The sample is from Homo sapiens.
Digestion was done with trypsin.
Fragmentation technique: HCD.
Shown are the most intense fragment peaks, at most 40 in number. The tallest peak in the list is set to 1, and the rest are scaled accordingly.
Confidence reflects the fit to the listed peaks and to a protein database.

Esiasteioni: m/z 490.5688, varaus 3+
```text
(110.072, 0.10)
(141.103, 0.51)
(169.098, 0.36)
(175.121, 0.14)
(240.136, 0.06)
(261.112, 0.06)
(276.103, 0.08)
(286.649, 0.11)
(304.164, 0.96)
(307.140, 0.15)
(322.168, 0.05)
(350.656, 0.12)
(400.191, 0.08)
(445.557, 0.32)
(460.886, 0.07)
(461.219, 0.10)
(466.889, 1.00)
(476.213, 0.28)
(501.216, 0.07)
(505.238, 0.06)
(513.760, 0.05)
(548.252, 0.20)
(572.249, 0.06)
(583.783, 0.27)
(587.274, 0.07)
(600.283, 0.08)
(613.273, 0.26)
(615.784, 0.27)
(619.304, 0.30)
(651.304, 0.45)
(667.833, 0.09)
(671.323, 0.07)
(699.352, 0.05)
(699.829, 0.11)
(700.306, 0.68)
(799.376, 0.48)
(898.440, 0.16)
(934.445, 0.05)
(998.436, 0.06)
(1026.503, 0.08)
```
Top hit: APAGM(+15.99)QVVSHGDER - high, 99%
Theoretical neutral mass: 1468.6729 Da | Precursor error: +7.9 ppm | Matched intensity: 87% | Taxon: Homo sapiens | Observed mass: 1468.685 Da
Annotated peaks:
| m/z | ion |
|---|---|
| 110.072 | imm H |
| 141.103 | a2 |
| 169.098 | b2 |
| 175.121 | y1 |
| 240.136 | b3 |
| 276.103 | internal M(+15.99)Q |
| 304.164 | y2 |
| 307.140 | y5^2 |
| 350.656 | y6^2 |
| 400.191 | y7^2 |
| 466.889 | y13^3 |
| 476.213 | y4 |
| 501.216 | internal PAGM(+15.99)Q |
| 505.238 | y9-17^2 |
| 513.760 | y9^2 |
| 572.249 | b6 |
| 583.783 | y11-64^2 |
| 587.274 | y10^2 |
| 600.283 | internal PAGM(+15.99)QV |
| 613.273 | y5 |
| 615.784 | y11^2 |
| 619.304 | y12-64^2 |
| 651.304 | y12^2 |
| 667.833 | y13-64^2 |
| 671.323 | b7 |
| 699.829 | y13^2 |
| 700.306 | y6 |
| 799.376 | y7 |
| 898.440 | y8 |
| 1026.503 | y9 |